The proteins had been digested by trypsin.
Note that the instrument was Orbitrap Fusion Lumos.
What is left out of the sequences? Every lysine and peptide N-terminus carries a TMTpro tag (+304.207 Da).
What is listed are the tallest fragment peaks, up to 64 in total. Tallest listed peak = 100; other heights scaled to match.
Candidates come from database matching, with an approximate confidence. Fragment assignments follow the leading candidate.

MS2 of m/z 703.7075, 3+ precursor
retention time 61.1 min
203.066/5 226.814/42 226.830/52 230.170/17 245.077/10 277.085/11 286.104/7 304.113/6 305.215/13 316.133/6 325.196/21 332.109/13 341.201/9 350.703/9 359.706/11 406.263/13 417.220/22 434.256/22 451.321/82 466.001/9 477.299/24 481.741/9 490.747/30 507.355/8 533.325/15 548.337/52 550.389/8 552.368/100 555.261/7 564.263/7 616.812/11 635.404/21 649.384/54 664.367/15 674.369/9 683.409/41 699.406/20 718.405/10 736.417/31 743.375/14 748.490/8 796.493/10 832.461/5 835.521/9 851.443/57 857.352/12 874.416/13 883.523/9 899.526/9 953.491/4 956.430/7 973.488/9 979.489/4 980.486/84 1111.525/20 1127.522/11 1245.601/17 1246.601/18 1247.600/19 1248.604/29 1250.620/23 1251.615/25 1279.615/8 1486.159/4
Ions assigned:
- 451.321: y1 +K
- 552.368: y2 +T
- 683.409: y3 +M
- 796.493: y4 +L
- 883.523: y5 +S
- 406.263: b1 +T
- 477.299: b2 +A
- 548.337: b3 +A
- 649.384: b4 +T
- 736.417: b5 +S
- 851.443: b6 +D
- 980.486: b7 +E
- 1127.522: b8 +M(ox)
- 718.405: b5-H2O
- 203.066: int. SD
- 245.077: int. DE
- 277.085: int. EM(ox)
- 286.104: int. TSD-H2O
- 304.113: int. TSD
- 332.109: int. SDE
- 305.215: tag ion
Peptide: TAATSDEM(ox)VSLMTK (confident, 99%)
Modified residues: oxidation on M8
Formula: C76[13C]14H155N17[15N]4O31S2
Error: +0.8 ppm
Bonds covered: 13 of 13
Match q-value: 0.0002
Measured neutral mass: 2108.101 Da